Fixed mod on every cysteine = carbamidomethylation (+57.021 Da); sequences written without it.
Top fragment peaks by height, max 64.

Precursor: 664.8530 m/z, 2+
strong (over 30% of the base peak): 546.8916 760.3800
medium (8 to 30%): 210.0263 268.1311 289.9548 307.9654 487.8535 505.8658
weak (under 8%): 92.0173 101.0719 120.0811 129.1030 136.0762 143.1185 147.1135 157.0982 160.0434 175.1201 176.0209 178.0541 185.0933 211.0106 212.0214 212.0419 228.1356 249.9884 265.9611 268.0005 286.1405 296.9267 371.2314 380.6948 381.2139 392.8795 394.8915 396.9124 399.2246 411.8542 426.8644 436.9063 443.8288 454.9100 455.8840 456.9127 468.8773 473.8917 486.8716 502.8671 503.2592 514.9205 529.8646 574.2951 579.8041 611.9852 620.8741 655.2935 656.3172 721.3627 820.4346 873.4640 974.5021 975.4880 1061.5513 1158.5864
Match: GLPSTLPTVQCR [confident]
Elemental formula: C56H97N17O18S; Calculated mass: 1327.6918 Da; Error: -0.3 ppm; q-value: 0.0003; Order taken from the database: G1-L2, P7-C11
Marked peaks:
175.1201  y1
760.3800  y6
380.6948  y6++
873.4640  y7
974.5021  y8
1061.5513  y9
1158.5864  y10
579.8041  y10++
143.1185  a2
101.0719  immonium Q
Another precursor seems to contribute: SEYEVFAGPSSR [z=2] - y5 503.2592, y6 574.2951, y7 721.3627, y8 820.4346

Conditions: The sample was digested using trypsin. Spectra were acquired on Q Exactive.